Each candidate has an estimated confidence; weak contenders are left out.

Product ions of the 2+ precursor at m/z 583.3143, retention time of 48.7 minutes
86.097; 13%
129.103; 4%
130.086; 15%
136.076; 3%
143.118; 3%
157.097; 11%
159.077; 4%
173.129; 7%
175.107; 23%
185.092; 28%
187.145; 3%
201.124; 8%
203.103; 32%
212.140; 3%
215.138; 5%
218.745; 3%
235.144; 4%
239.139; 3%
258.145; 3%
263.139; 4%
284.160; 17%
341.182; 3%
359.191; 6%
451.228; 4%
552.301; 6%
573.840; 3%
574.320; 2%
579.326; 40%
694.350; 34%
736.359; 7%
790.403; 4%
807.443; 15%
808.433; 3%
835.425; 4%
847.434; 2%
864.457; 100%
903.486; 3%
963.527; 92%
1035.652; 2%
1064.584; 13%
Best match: TTVGIDFREK - 0.99
Modified residues: none
Chemical formula: C51H84N14O17
Precursor error: +0.1 ppm
Explained intensity: 87%
Cleavages seen: 6 of 9
Order not fixed by the main ion series: F7-K10
Peaks accounted for: y4 = 579.326, y5 = 694.350, y6 = 807.443, y7 = 864.457, y8 = 963.527, y9 = 1064.584, b2 = 203.103, b4 = 359.191, y1-H2O = 129.103, y1-NH3 = 130.086, y2-H2O = 258.145, y6-NH3 = 790.403, y7-NH3 = 847.434, b2-H2O = 185.092, b3-H2O = 284.160, b4-H2O = 341.182, a2 = 175.107, internal VG = 157.097, internal TV-CO = 173.129, internal TV = 201.124, immonium L/I = 86.097

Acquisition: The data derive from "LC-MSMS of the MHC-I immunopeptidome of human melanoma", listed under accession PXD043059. The sample analysed here came from Homo sapiens. The peptides went into the measurement without being digested by a protease. Data acquired on orbitrap.